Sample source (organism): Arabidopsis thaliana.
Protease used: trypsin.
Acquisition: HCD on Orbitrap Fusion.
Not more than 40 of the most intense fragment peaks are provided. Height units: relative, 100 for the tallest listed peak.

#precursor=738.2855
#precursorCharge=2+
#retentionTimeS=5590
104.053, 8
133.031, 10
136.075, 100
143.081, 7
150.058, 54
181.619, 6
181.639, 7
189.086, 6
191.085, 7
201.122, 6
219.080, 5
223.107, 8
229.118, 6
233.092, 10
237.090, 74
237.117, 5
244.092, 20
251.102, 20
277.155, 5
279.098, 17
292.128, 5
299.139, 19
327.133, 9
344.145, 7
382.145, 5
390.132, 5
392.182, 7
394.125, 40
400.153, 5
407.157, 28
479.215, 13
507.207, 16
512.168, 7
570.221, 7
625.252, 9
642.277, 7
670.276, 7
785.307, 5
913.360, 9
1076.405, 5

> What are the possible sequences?
YDDLYDQYYSM
ID confidence: 99%
Runners-up: none found

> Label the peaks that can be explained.
imm(M)	104.05
imm(Y)	136.08
y1	150.06
DL-CO internal	201.12
y2-H2O	219.08
DL internal	229.12
y2	237.09
DQ internal	244.09
a2	251.10
LY internal	277.16
b2	279.10
QY internal	292.13
YY-CO internal	299.14
YY internal	327.13
DDL internal	344.15
y3-H2O	382.15
DLY internal	392.18
b3	394.13
y3	400.15
YDQ internal	407.16
a4	479.22
b4	507.21
YDQY internal	570.22
a5	642.28
b5	670.28
b6	785.31
b7	913.36
b8	1076.41

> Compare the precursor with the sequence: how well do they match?
Error in ppm: -2.3 (calculated m/z 738.2872).